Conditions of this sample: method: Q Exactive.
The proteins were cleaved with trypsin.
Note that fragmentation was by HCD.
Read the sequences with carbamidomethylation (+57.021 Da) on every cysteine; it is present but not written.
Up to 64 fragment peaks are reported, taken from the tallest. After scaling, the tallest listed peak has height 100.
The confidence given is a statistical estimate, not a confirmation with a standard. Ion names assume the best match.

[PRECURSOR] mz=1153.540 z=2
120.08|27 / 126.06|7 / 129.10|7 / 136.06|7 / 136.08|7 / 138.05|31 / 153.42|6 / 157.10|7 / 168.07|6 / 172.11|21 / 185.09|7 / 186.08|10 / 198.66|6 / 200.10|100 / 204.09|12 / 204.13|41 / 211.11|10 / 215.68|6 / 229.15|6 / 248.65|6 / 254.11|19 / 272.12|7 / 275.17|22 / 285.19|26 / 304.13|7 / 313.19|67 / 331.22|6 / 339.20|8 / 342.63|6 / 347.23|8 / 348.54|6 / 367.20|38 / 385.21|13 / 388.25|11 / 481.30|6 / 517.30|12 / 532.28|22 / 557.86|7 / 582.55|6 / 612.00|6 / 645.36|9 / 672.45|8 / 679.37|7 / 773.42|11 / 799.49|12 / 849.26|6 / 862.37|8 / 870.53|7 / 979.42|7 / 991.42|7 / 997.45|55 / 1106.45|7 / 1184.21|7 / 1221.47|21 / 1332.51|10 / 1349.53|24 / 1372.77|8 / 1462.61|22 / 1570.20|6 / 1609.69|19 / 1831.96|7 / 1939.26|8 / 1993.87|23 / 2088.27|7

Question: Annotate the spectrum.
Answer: {"204.13": "y2 +GK", "275.17": "y3 +A", "388.25": "y4 +L", "517.30": "y5 +E", "862.37": "y8 +DDD", "991.42": "y9 +E", "1106.45": "y10 +D", "1221.47": "y11 +D", "1349.53": "y12 +Q", "1462.61": "y13 +L", "1609.69": "y14 +F", "1993.87": "y18", "997.45": "y18^2", "200.10": "b2 +(carb)-GV", "313.19": "b3 +I", "129.10": "y1-18", "1332.51": "y12-17", "679.37": "b7-18", "172.11": "a2", "285.19": "a3", "157.10": "int(PS-28)", "185.09": "int(PS)", "254.11": "int(PSS-18)", "272.12": "int(PSS)", "385.21": "int(IPSS)", "532.28": "int(PSSLF)", "645.36": "int(PSSLFL)", "120.08": "imm F"}

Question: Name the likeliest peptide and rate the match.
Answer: (carb)-GVIPSSLFLQDDEDDDELAGK
Chance of being right: 99%
Other contenders: none